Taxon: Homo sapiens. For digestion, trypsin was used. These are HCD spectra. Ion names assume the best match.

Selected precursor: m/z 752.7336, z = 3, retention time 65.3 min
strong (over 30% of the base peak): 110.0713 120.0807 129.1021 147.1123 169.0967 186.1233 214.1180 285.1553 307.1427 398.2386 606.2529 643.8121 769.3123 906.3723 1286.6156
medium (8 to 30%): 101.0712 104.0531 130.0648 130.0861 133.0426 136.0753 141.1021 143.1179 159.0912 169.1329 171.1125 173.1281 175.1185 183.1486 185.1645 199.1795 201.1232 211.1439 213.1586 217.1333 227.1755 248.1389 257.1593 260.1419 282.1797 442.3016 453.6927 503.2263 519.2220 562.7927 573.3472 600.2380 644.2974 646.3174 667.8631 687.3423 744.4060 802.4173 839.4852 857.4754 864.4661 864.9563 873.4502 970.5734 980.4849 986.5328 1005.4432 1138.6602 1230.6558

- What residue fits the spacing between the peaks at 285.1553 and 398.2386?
  The spacing comes out at 113.0833. That corresponds to leucine or isoleucine (L/I), residue mass 113.0841.

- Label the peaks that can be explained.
  285.1553 b3
186.1233 a2
214.1180 b2
129.1021 y1-H2O
307.1427 y2
110.0713 Imm-H
1286.6156 y11
769.3123 y6
906.3723 y7
398.2386 b4
643.8121 y11++
147.1123 y1
169.0967 int. PA
606.2529 y5
136.0753 Imm-Y
519.2220 y4
201.1232 int. SI
744.4060 b7
1005.4432 y8
453.6927 y7++
199.1795 int. II-CO
130.0861 y1-NH3
260.1419 int. MK
173.1281 int. SI-CO
185.1645 int. IV-CO
970.5734 b9
282.1797 int. IPA
503.2263 y8++
141.1021 int. PA-CO
183.1486 int. IP-CO
839.4852 b8-H2O
442.3016 int. KSII
1138.6602 b11
227.1755 int. II
143.1179 int. VA-CO
864.4661 y15++
257.1593 a3
211.1439 int. IP
133.0426 Imm-C(cam)
213.1586 int. IV
104.0531 Imm-M
171.1125 int. VA

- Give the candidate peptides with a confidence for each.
  NVAIMKSIIPAIVHYSPDC[+57.0215]K - 99%

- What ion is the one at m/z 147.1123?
  Ion: y1. m/z: 147.1123. Corresponds to the last residue (K), charge 1+.

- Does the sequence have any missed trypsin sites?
  Yes, 1; the enzyme did not cut after K6.